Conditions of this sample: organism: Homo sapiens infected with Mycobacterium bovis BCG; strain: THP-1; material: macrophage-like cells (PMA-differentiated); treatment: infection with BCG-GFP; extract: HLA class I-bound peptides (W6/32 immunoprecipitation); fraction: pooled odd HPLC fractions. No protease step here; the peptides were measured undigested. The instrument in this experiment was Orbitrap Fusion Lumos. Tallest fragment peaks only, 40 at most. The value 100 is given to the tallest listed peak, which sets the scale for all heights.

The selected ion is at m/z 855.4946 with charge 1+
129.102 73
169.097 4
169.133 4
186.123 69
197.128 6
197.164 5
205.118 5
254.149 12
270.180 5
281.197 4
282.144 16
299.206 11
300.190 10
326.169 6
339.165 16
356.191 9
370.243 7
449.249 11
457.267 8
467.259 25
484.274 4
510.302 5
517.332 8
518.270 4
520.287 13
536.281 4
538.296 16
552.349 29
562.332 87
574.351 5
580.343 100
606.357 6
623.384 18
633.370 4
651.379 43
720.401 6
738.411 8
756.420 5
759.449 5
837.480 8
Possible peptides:
#1 [-17.0265]-QGIGKLASV	99%
PTMs: cyclisation to pyroglutamate on the N-terminus
Formula: C38H66N10O12
Calculated mass: 854.4862 Da
Precursor error: +1.4 ppm
Matched intensity: 71%
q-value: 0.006
Measured neutral mass: 854.487 Da
Order not fixed by the main ion series: Q1-I3
Fragment assignments: internal-GK at 186.12; y2 at 205.12; a3 at 254.15; b3 at 282.14; internal-IGK at 299.21; b4 at 339.17; internal-GKLA at 370.24; b5-H2O at 449.25; b5 at 467.26; y5 at 517.33; a6 at 552.35; b6-H2O at 562.33; y6 at 574.35; b6 at 580.34; a7 at 623.38; b7-H2O at 633.37; b7 at 651.38; b8-H2O at 720.40; b8 at 738.41; precursor-H2O at 837.48